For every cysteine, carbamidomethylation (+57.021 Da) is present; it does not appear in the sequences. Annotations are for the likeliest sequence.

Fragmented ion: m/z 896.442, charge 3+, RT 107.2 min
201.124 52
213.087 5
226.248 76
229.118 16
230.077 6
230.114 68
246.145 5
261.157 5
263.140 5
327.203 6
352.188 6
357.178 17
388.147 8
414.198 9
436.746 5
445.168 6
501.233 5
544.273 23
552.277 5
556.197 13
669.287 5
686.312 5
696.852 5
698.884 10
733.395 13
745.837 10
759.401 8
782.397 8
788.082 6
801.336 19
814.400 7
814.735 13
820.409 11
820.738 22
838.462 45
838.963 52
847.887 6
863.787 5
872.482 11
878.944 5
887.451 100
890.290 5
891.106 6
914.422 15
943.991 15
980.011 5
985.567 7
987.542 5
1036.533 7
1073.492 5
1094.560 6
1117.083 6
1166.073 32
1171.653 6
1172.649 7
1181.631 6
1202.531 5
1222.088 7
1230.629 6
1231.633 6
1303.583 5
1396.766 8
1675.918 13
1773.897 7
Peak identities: y2 261.157, y5 544.273, y7 759.401, y8 872.482, y8^2+ 436.746, y9 985.567, y10 1171.653, y12 1396.766, y12^2+ 698.884, y15 1773.897, y15^2+ 887.451, y16^2+ 943.991, y18^2+ 1036.533, y21^2+ 1166.073, y22^3+ 820.409, b2 229.118, b3 357.178, b4 414.198, b5 501.233, b8 801.336, b9 914.422, y13-98^2+ 733.395, y15-98 1675.918, y15-98^2+ 838.462, y15-17^2+ 878.944, y18-98^2+ 987.542, y21-98^2+ 1117.083, a2 201.124, precursor-98^3+ 863.787, int DN 230.077, int QGSD 388.147, y22^3+ 13C 820.738, y15-98^2+ 13C 838.963, y10 13C 1172.649
Top hit: DIQGSDNAIPLS(ph)PQWLLSKPGENK
Assignment confidence: 99%
Runners-up: none found
PTMs: phosphorylation on S12
Calculated monoisotopic mass: 2686.3004 Da
Explained intensity: 64%
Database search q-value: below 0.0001
Precursor neutral mass: 2686.304 Da
Order not fixed by the main ion series: D1-I2, N7-A8, P10-S12, P13-Q14, S18-K19, P20-E22, N23-K24

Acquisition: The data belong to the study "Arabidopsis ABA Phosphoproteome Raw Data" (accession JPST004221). Organism: Arabidopsis thaliana. Recorded for this sample: strain: Col-0; genotype: wild type; material: root; treatment: abscisic acid (ABA); dose: 50 µM; time: 0 min; extract: phosphopeptide enrichment (HAMMOC). Proteolysis was carried out with trypsin. Tandem mass spectra were obtained on Q Exactive by means of HCD fragmentation.